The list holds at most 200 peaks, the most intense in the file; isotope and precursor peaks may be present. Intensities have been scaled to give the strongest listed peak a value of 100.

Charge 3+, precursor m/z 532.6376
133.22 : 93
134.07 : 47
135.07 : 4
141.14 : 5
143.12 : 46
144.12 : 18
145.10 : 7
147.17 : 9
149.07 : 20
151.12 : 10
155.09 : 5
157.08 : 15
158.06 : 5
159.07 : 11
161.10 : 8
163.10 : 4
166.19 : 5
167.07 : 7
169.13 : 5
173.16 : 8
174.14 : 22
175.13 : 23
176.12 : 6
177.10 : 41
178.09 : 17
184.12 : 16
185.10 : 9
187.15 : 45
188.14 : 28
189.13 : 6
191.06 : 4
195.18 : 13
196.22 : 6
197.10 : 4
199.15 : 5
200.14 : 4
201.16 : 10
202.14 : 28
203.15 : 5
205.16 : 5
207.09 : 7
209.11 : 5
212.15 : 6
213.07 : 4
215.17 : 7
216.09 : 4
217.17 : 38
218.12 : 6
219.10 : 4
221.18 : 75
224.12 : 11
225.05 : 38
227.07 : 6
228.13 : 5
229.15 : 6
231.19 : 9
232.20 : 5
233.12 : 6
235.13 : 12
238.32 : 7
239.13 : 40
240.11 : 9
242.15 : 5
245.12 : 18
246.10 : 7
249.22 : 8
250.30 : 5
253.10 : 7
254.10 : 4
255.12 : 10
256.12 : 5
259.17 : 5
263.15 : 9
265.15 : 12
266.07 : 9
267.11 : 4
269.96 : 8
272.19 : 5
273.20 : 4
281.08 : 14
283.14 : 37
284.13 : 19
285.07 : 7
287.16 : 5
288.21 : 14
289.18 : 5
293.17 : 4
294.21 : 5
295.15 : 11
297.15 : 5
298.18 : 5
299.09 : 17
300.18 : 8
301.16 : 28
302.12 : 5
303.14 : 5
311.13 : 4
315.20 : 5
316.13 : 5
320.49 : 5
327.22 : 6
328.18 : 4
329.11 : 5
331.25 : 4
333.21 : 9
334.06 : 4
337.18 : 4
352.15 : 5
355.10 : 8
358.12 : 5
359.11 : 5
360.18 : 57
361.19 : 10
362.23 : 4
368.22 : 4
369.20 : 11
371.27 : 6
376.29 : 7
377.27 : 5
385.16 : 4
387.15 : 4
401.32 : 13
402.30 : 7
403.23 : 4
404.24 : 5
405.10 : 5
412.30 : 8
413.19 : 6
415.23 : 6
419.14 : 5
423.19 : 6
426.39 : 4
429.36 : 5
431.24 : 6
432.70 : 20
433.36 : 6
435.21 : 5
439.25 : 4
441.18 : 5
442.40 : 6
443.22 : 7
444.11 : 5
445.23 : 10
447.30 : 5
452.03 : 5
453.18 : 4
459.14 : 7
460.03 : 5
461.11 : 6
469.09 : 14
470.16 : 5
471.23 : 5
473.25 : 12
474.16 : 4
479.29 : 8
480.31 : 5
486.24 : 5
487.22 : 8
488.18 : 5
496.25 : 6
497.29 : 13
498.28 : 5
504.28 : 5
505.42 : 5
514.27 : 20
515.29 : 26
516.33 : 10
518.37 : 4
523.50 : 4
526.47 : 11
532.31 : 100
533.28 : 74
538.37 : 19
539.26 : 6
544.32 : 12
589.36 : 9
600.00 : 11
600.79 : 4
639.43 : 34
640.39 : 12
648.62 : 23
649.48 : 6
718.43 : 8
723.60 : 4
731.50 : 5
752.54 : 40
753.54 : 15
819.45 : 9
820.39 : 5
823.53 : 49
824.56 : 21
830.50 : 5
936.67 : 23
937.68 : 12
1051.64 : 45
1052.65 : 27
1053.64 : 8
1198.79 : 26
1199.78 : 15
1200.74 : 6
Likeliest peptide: NSVPFDLALTHILR - very strong
Mods: none | Molecular formula: C73H118N20O20 | Calculated monoisotopic mass: 1594.8831 Da | Precursor error: +4.9 ppm | Intensity explained: 26% | From protein: Uncharacterized protein (Tb06.26G9.680, Q587B7) | Species: Trypanosoma brucei | Residues whose order the peaks leave open: N1-S2
Peak identities: 823.53 = y7 | 1051.64 = y9 | 752.54 = y6 | 283.14 = b3-H2O | 639.43 = y5 | 202.14 = b2 | 301.16 = b3 | 1052.65 = y9 isotope | 1198.79 = y10 | 175.13 = y1 | 648.62 = y11 2+ | 936.67 = y8 | 174.14 = a2 | 824.56 = y7 isotope | 538.37 = y4 | 184.12 = b2-H2O | 1199.78 = y10 isotope | 157.08 = y1-H2O | 753.54 = y6 isotope | 288.21 = y2 | 469.09 = y8 2+ | 401.32 = y3 | 937.68 = y8 isotope | 640.39 = y5 isotope | 526.47 = y9 2+ | 600.00 = y10 2+ | 201.16 = y3 2+ | 589.36 = b11-H2O 2+ | 479.29 = b9 2+ | 412.30 = y7 2+ | 539.26 = y4 isotope

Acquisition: Organism(s): Trypanosoma brucei. Experimental condition: strain: procyclic form 29-13; material: mitochondrial extract; extract: streptavidin pulldown of biotinylated proteins; genotype: RESC6-TurboID, RESC14 RNAi. For digestion, trypsin was used. The spectra come from Orbitrap Fusion Lumos, and fragmentation was by HCD. Low-resolution MS/MS; allow 0.5 m/z on fragment masses.